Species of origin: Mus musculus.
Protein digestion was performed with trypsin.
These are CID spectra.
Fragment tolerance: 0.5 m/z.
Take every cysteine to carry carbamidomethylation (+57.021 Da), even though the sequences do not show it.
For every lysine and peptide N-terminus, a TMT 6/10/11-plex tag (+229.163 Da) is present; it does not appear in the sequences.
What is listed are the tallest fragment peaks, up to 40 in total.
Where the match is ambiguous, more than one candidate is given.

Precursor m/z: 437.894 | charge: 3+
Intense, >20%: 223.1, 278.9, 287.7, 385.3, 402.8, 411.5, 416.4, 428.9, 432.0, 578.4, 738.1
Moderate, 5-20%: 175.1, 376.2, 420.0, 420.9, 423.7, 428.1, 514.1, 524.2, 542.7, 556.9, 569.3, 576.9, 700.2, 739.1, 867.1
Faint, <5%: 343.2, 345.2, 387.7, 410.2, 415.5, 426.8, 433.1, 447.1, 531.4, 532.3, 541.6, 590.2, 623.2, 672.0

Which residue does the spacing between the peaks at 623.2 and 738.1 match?
That is a gap of 114.9, so it matches aspartate (D) (residue mass 115.0).

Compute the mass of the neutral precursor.
1310.660 Da, calculated as (m/z − 1.00728) × 3.

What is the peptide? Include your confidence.
MYVDENRR
How sure: fairly confident

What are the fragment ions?
175.1 (y_1), 223.1 (y_3^2), 287.7 (y_4^2), 345.2 (y_5^2), 428.1 (y_3-NH3), 432.0 (p-H2O^3), 524.2 (b_2), 569.3 (b_7^2), 623.2 (b_3), 738.1 (b_4), 739.1 (b_4 13C), 867.1 (b_5)

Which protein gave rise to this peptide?
Brefeldin A-inhibited guanine nucleotide-exchange protein 2 (Arfgef2, A2A5R2), residues 1676 to 1683.

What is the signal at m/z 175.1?
m/z 175.1, ion y_1, the last residue (R), charge 1+.

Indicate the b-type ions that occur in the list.
b2, b3, b4, b5 and b7.